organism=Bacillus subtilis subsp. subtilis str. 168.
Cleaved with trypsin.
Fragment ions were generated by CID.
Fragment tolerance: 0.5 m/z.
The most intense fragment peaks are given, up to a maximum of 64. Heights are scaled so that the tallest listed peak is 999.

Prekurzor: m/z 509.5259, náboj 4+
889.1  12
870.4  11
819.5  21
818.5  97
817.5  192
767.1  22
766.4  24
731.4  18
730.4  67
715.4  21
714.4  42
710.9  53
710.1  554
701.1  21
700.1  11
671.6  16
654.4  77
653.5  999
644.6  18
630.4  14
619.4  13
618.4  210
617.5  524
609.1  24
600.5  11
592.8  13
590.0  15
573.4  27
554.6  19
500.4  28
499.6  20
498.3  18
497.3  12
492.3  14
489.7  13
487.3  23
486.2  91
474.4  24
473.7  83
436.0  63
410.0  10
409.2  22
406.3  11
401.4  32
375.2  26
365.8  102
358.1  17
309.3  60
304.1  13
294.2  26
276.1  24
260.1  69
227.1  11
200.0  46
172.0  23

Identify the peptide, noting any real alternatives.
{"NREISEHIPSAALIEDIK": "98%"}

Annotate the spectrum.
260.1: y(2)
309.3: y(5)²⁺
375.2: y(3)
401.4: y(7)²⁺
486.2: y(4)-H2O
617.5: y(5)
618.4: y(5) 13C
653.5: b(12)²⁺
710.1: b(13)²⁺
730.4: y(6)
731.4: y(6) 13C
766.4: b(14)²⁺

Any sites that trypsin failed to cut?
Yes: after R2 (1 in all).